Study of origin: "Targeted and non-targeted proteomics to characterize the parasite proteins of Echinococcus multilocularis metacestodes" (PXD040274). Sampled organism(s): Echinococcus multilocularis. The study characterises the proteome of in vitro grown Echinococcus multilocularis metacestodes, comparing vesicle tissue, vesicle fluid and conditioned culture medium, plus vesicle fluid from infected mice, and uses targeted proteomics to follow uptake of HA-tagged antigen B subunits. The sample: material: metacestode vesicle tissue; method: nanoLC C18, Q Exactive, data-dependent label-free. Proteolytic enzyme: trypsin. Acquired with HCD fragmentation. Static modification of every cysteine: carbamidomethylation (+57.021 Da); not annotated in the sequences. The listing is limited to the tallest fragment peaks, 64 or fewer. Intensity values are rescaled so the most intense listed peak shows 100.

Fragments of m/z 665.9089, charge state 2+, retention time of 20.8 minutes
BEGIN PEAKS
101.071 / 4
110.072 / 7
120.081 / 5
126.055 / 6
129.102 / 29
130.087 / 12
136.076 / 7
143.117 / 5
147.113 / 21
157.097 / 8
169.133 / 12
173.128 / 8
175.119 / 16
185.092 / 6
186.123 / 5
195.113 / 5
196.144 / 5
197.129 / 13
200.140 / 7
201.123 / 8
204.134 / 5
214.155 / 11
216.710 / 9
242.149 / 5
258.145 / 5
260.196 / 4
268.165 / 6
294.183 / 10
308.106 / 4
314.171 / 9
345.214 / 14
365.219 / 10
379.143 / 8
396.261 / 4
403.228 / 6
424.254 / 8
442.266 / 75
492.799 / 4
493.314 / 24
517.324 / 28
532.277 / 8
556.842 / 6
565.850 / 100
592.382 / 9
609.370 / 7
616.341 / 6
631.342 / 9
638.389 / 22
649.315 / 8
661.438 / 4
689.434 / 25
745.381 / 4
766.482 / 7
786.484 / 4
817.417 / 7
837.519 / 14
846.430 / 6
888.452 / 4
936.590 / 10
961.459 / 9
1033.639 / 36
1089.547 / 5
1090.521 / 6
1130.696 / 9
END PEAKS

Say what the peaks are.
147.113 = y1, 345.214 = y3, 442.266 = y4, 638.389 = y6, 766.482 = y7, 837.519 = y8, 936.590 = y9, 1033.639 = y10, 517.324 = y10++, 1130.696 = y11, 565.850 = y11++, 609.370 = y12++, 201.123 = b2, 129.102 = y1-H2O, 130.087 = y1-NH3, 424.254 = y4-H2O, 556.842 = y11-H2O++, 173.128 = a2, 157.097 = int. SP-CO, 169.133 = int. PV-CO, 185.092 = int. SP, 195.113 = int. PP, 197.129 = int. PV, 200.140 = int. AK, 268.165 = int. PVA, 294.183 = int. PPV, 365.219 = int. PPVA, 396.261 = int. PVAK, 493.314 = int. PPVAK, 592.382 = int. PVAKPV

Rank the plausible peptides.
LSPPVAKPVPPTK
Est. probability: 0.99
Other candidates: none in contention
Apparently also in the isolation window: ASNGDAWVEAQGK, 2+, precursor 666.81. Ions: 204.134 = y2, 403.228 = y4, 532.277 = y5, 631.342 = y6, 817.417 = y7, 888.452 = y8